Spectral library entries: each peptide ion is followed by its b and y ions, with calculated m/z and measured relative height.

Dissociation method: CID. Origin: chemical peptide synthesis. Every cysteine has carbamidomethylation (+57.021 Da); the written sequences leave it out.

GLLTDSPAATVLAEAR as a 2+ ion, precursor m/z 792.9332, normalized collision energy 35
246.156=5.9 <y2>,
284.197=5.2 <b3>,
375.199=10.2 <y3>,
385.245=6.9 <b4>,
446.236=16.1 <y4>,
500.271=10.9 <b5>,
543.301=1.8 <y11²⁺>,
559.320=23.8 <y5>,
587.304=25.4 <b6>,
600.815=0.5 <y12²⁺>,
651.338=9.1 <y13²⁺>,
658.388=11.1 <y6>,
684.356=1.6 <b7>,
707.880=29.4 <y14²⁺>,
755.393=5.2 <b8>,
759.436=23.1 <y7>,
764.422=1.6 <y15²⁺>,
826.430=10.5 <b9>,
830.473=10.3 <y8>,
901.510=5.0 <y9>,
927.478=5.0 <b10>,
998.563=100.0 <y10>,
1026.547=7.1 <b11>,
1085.595=45.7 <y11>,
1139.631=9.0 <b12>,
1200.622=25.3 <y12>,
1210.668=6.8 <b13>,
1301.670=19.2 <y13>,
1339.710=6.0 <b14>,
1410.747=1.7 <b15>,
1414.754=0.3 <y14>

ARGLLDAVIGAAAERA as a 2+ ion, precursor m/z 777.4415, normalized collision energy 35
228.146=1.5 <b2>,
246.156=0.6 <y2>,
285.167=0.5 <b3>,
375.199=0.4 <y3>,
398.251=1.8 <b4>,
429.246=0.8 <y9²⁺>,
446.236=1.9 <y4>,
455.279=1.9 <b9²⁺>,
511.335=5.7 <b5>,
517.273=3.4 <y5>,
519.309=2.7 <b11²⁺>,
522.278=1.2 <y11²⁺>,
588.310=4.2 <y6>,
626.362=88.8 <b6>,
635.362=4.1 <y13²⁺>,
645.331=14.1 <y7>,
663.872=1.9 <y14²⁺>,
697.399=31.2 <b7>,
732.918=58.0 <b15²⁺>,
741.923=32.8 <y15²⁺>,
758.416=14.7 <y8>,
796.468=9.2 <b8>,
857.484=9.0 <y9>,
909.552=10.9 <b9>,
928.521=100.0 <y10>,
966.573=4.1 <b10>,
1037.610=6.1 <b11>,
1043.548=10.0 <y11>,
1108.647=5.1 <b12>,
1156.632=6.4 <y12>,
1179.684=0.7 <b13>,
1269.716=2.2 <y13>,
1308.727=0.8 <b14>,
1326.738=12.1 <y14>

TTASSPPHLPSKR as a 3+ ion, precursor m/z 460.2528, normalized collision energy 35
175.119=4.3 <y1>,
203.103=9.5 <b2>,
244.153=0.1 <y4²⁺>,
274.140=0.7 <b3>,
300.695=0.4 <y5²⁺>,
303.214=0.1 <y2>,
361.172=0.7 <b4>,
369.224=0.4 <y6²⁺>,
390.188=0.1 <b8²⁺>,
390.246=0.1 <y3>,
417.751=0.9 <y7²⁺>,
446.730=2.7 <b9²⁺>,
448.204=8.9 <b5>,
466.277=2.5 <y8²⁺>,
487.299=2.5 <y4>,
495.256=0.1 <b10²⁺>,
509.793=6.1 <y9²⁺>,
538.772=0.7 <b11²⁺>,
545.257=0.4 <b6>,
553.309=20.4 <y10²⁺>,
588.828=100.0 <y11²⁺>,
600.383=0.9 <y5>,
602.820=0.7 <b12²⁺>,
639.352=3.1 <y12²⁺>,
642.309=0.1 <b7>,
737.442=0.2 <y6>,
779.368=0.1 <b8>,
834.494=0.1 <y7>,
892.452=0.1 <b9>,
931.547=0.1 <y8>,
1076.537=0.1 <b11>,
1105.611=0.1 <y10>

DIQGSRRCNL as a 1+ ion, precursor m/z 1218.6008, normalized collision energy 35
406.175=13.2 <y3>,
414.198=75.0 <b4>,
501.230=0.4 <b5>,
562.277=19.1 <y4>,
657.331=22.2 <b6>,
718.378=0.1 <y5>,
805.410=9.9 <y6>,
813.433=0.4 <b7>,
862.431=0.3 <y7>,
973.463=0.7 <b8>,
990.490=1.0 <y8>,
1087.506=100.0 <b9>,
1103.574=5.0 <y9>

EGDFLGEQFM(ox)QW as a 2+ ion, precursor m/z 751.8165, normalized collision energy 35
302.098=6.3 <b3>,
333.156=22.2 <y2>,
449.167=12.3 <b4>,
480.191=28.2 <y3>,
562.251=66.8 <b5>,
619.272=14.5 <b6>,
627.260=51.5 <y4>,
748.315=0.1 <b7>,
755.318=3.4 <y5>,
876.373=50.9 <b8>,
884.361=14.1 <y6>,
941.382=100.0 <y7>,
1023.442=37.3 <b9>,
1054.466=37.9 <y8>,
1170.477=58.6 <b10>,
1201.535=7.9 <y9>,
1298.536=68.5 <b11>,
1316.562=0.6 <y10>,
1373.583=0.9 <y11>

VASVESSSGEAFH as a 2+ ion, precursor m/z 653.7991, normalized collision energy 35
258.145=6.4 <b3>,
303.145=5.9 <y2>,
324.143=0.7 <y6²⁺>,
357.213=5.1 <b4>,
374.182=19.2 <y3>,
411.175=0.2 <y8²⁺>,
475.696=4.9 <y9²⁺>,
486.256=15.2 <b5>,
503.225=8.9 <y4>,
525.230=3.8 <y10²⁺>,
560.246=52.4 <y5>,
568.746=31.0 <y11²⁺>,
573.288=5.4 <b6>,
604.265=7.9 <y12²⁺>,
647.278=14.7 <y6>,
660.320=0.5 <b7>,
734.310=46.9 <y7>,
747.352=5.9 <b8>,
804.373=4.3 <b9>,
821.342=100.0 <y8>,
933.416=17.0 <b10>,
950.385=99.2 <y9>,
1004.453=3.4 <b11>,
1049.453=15.5 <y10>,
1136.485=31.4 <y11>,
1151.521=3.4 <b12>,
1207.523=2.3 <y12>